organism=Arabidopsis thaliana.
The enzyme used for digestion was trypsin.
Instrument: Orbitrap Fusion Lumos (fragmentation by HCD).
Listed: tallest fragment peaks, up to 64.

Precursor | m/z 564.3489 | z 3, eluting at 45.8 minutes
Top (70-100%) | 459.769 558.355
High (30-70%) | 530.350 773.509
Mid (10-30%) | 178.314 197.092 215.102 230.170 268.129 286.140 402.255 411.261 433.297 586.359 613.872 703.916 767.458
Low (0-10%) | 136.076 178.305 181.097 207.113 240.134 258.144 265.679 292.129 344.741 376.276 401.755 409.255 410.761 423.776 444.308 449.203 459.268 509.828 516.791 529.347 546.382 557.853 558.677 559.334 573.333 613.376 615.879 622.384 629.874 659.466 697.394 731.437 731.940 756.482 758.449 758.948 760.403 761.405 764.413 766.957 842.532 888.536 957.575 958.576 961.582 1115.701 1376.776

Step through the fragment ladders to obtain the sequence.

For the precursor at m/z 564.3489 in charge state 3+, the neutral mass is 1690.025 Da.

From a start of water plus a proton (19.018), the y ions read from the C-terminal end:
y1 376.276: +357.258 = K(+229.16)
y2 433.297: +57.021 = G
y3 546.382: +113.085 = L/I
y4 659.466: +113.084 = L/I
y5 773.509: +114.043 = N
y6 888.536: +115.027 = a gap consistent with D
Last y ion to MH+: 802.50 = an unread stretch

Reading, N- to C-terminus: <gap 802.50><gap 115.027>NLLGK[TMT6plex] (unresolved stretches are given as masses). Read L as L or I.

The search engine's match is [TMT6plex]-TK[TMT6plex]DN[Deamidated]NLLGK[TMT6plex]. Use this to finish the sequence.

[TMT6plex]-TK[TMT6plex]D accounts for the 802.50 gap (calc. 802.495).
N[Deamidated] accounts for the 115.027 gap (calc. 115.027).
Peptide mass: 1690.023 Da (calculated).

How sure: 0.95
Matched peaks: {"y1 +K[TMT6plex]": 376.276, "y2 +G": 433.297, "y3 +L": 546.382, "y4 +L": 659.466, "y5 +N": 773.509, "y6 +N[Deamidated]": 888.536, "b2++ +[TMT6plex]-TK[TMT6plex]": 344.741, "b3++ +D": 402.255, "b4++ +N[Deamidated]": 459.769, "b5++ +N": 516.791, "b6++ +L": 573.333, "b7++ +L": 629.874, "y5-NH3": 756.482, "parent-NH3+++": 558.677, "whole tag": 230.170}